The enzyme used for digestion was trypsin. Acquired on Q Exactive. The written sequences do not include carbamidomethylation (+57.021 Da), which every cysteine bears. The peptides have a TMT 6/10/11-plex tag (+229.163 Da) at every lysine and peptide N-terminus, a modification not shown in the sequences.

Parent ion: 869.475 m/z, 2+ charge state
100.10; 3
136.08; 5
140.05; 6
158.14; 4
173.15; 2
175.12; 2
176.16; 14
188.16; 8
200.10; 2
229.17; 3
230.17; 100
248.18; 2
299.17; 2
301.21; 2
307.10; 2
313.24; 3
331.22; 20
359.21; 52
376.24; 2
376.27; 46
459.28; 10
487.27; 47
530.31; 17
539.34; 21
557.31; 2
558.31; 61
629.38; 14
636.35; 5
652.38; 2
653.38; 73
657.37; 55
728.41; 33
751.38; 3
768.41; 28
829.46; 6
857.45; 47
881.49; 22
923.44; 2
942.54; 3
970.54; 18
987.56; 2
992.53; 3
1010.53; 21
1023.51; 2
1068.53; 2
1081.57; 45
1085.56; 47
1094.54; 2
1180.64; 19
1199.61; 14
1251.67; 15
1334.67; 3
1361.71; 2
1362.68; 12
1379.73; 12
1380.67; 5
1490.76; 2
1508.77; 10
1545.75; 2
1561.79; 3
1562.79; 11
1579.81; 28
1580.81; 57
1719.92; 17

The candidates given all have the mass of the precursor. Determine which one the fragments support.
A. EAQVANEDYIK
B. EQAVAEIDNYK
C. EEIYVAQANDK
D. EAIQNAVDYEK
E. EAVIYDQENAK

Chosen: B (EQAVAEIDNYK). Looking at matched b and y ions, we get 10 for A, 20 for B, 4 for C, 4 for D and 4 for E.

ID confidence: 99%
Annotation: 136.08 imm Y; 200.10 int QA; 230.17 cleaved tag; 299.17 int QAV; 331.22 a1; 359.21 b1; 376.27 y1; 459.28 a2; 487.27 b2; 530.31 a3; 539.34 y2; 558.31 b3; 629.38 a4; 636.35 y3-NH3; 653.38 y3; 657.37 b4; 728.41 b5; 751.38 y4-NH3; 768.41 y4; 829.46 a6; 857.45 b6; 881.49 y5; 942.54 a7; 970.54 b7; 992.53 y6-H2O; 1010.53 y6; 1068.53 b8-NH3; 1081.57 y7; 1085.56 b8; 1180.64 y8; 1199.61 b9; 1251.67 y9; 1334.67 a10; 1362.68 b10; 1379.73 y10